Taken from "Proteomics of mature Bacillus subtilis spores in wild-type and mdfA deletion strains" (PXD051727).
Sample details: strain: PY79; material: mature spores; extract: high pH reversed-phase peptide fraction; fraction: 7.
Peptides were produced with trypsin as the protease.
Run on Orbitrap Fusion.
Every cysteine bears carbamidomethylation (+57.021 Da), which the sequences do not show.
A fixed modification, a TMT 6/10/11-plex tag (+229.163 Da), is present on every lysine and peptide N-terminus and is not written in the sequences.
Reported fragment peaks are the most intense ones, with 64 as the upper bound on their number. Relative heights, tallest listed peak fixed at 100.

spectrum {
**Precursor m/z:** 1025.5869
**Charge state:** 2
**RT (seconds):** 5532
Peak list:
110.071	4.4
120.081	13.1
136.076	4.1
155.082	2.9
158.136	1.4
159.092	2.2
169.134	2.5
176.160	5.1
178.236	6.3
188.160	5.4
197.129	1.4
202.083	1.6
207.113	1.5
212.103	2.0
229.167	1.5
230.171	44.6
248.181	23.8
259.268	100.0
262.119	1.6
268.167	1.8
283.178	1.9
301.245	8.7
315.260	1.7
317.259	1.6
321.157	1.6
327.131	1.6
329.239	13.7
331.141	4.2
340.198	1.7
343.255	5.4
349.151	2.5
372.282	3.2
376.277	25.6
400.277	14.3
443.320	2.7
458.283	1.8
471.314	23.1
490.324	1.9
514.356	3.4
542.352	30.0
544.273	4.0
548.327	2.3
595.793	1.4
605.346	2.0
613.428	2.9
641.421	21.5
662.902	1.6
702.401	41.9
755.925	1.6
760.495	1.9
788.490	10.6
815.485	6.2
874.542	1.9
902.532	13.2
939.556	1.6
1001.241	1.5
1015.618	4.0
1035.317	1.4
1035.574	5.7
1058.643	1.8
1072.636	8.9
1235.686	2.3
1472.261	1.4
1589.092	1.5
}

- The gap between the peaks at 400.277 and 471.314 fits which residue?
  Observed 71.037, residue mass 71.037, matched to alanine (A).

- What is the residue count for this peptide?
  16 residues in total.

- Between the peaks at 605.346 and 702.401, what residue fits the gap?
  They sit 97.055 apart, and that matches proline (P) (residue mass 97.053).

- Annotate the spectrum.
  376.277  y1 +K
548.327  y3 +GD
605.346  y4 +G
702.401  y5 +P
815.485  y6 +L
1035.574  y8 +GY
329.239  b1 +V
400.277  b2 +A
471.314  b3 +A
542.352  b4 +A
641.421  b5 +V
788.490  b6 +F
902.532  b7 +N
1015.618  b8 +L
1072.636  b9 +G
301.245  a1
372.282  a2
443.320  a3
514.356  a4
613.428  a5
760.495  a6
874.542  a7
155.082  internal PG
212.103  internal PGG
262.119  internal FN
268.167  internal LPG
327.131  internal PGGD
120.081  immonium F
136.076  immonium Y
230.171  whole tag

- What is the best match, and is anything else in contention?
  VAAAVFNLGYLPGGDK (prob. 0.99)